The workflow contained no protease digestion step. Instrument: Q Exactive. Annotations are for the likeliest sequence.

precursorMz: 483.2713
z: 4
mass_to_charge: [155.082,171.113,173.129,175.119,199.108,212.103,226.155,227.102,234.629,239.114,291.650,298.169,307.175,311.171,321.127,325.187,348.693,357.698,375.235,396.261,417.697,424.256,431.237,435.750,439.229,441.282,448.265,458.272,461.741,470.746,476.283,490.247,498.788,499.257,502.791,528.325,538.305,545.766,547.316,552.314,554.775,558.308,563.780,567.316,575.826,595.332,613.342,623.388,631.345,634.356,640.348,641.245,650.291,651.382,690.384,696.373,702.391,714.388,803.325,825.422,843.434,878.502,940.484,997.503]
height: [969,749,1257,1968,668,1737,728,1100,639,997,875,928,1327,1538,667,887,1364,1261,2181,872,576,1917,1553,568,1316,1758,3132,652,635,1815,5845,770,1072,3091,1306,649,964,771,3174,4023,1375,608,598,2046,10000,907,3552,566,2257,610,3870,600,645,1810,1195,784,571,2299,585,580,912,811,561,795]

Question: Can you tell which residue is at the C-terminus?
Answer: Glutamine, symbol Q.

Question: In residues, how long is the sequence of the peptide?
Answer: 17 amino acid residues.

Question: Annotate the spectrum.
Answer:
  155.08 GP internal
  171.11 PT-CO internal
  199.11 PT internal
  212.10 PN internal
  307.18 b3-H2O
  311.17 PNV internal
  325.19 b3
  396.26 a4
  424.26 b4
  439.23 PNVQ internal
  448.27 y7++
  498.79 y8++
  528.33 y4
  538.31 y9-H2O++
  547.32 y9++
  552.31 b5
  567.32 y10-NH3++
  575.83 y10++
  595.33 b16+++
  623.39 a6
  631.35 y11-H2O++
  634.36 b6-NH3
  640.35 y11++
  651.38 b6
  878.50 y7-NH3

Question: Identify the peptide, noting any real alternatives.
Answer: LPNVQVEGPTPNRPRKQ - near certain

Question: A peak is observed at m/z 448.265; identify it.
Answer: Peak m/z 448.265 -> y7++: the last 7 residues (PNRPRKQ), charge 2+.

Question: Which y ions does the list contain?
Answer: y4, y7, y8, y9, y10 and y11.

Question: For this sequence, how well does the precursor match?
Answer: Calculated m/z 483.2709 implies an error of +0.9 ppm.

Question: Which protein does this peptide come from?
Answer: Cytokine receptor common subunit beta (Csf2rb, P26955, Mus musculus), residues 569 to 585.